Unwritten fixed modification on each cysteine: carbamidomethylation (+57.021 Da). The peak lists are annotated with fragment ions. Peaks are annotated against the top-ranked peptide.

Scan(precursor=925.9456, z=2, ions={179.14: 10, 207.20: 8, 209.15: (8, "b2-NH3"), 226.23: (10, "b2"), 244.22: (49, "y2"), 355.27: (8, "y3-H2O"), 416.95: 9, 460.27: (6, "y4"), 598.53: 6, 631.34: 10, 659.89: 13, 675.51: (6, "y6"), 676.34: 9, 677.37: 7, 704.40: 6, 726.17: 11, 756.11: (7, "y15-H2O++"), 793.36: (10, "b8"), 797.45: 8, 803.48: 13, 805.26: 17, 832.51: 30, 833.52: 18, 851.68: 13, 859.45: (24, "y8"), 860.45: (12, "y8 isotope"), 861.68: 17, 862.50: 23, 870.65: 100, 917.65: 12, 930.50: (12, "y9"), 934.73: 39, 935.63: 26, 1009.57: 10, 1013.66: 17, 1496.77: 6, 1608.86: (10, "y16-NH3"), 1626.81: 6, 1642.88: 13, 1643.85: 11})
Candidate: KPPTAN[-17.0265]NSQAPSTNSEPK [10%] / KPPTANN[-17.0265]SQAPSTNSEPK [10%] / KPPTANNSQ[-17.0265]APSTNSEPK [5%]
Localization is not certain.

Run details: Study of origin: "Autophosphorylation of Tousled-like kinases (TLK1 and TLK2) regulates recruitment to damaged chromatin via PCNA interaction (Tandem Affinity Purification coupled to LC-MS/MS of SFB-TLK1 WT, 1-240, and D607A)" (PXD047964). This one is from Homo sapiens. Conditions of this sample: strain: HEK293T; material: cells; treatment: tandem affinity purification with SFB-TLK1 bait; extract: streptavidin and S-protein affinity purified complexes. Protein digestion was performed with trypsin. Instrument of acquisition: Orbitrap Fusion Lumos. MS2 resolution: low (0.5 m/z tolerance).